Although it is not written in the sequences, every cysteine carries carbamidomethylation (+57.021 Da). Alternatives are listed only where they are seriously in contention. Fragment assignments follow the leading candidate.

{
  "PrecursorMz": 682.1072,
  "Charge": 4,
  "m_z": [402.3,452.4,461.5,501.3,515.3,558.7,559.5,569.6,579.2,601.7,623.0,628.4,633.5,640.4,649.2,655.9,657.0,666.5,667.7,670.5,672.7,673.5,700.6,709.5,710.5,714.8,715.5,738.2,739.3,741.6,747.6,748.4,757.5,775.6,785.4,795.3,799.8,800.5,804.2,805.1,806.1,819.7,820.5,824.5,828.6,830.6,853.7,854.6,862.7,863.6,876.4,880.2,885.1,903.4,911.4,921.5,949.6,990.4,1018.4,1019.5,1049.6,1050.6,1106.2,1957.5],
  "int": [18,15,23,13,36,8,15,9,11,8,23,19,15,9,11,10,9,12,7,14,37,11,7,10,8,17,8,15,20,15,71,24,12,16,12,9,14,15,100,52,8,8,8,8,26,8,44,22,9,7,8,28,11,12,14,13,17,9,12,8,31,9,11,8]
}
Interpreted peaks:
- y3, 402.3
- y4, 515.3
- y5, 628.4
- y6, 757.5
- y12++, 649.2
- y14++, 741.6
- b9++, 501.3
- b10++, 558.7
- b11++, 623.0
- b13++, 714.8
- b15++, 799.8
- b17++, 885.1
- b18++, 949.6
- b20++, 1049.6
- b21++, 1106.2
- y12-H2O++, 640.4
- b12-H2O++, 670.5
- y7 or b16++, 828.6
Possible sequences:
  YVGHCLEAANELAGIGIEAEIINLR (99%)
Modifications: only the fixed ones | Chemical formula: C119H193N33O38S | Calculated monoisotopic mass: 2724.3905 Da | Precursor mass error: +3.4 ppm | Explained intensity: 28% | Backbone bonds with an ion: 11 of 24 | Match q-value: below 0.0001 | Measured neutral mass: 2724.400 Da | Residues the ladder does not order: Y1-A9, L12-A13, G14-I15, G16-I17, N23-R25

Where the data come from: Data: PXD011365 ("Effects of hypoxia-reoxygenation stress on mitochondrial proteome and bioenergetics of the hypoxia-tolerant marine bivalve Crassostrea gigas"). The analysed material came from Magallana gigas. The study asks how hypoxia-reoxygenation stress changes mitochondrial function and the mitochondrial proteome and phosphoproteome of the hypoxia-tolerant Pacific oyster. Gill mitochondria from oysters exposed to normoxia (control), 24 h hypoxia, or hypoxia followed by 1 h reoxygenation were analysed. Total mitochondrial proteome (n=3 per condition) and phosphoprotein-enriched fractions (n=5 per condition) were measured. Conditions of this sample: material: gill mitochondria; extract: phosphoprotein-enriched mitochondrial proteins. For digestion, trypsin was used. Fragments were measured at unit resolution, so match them within 0.5 m/z.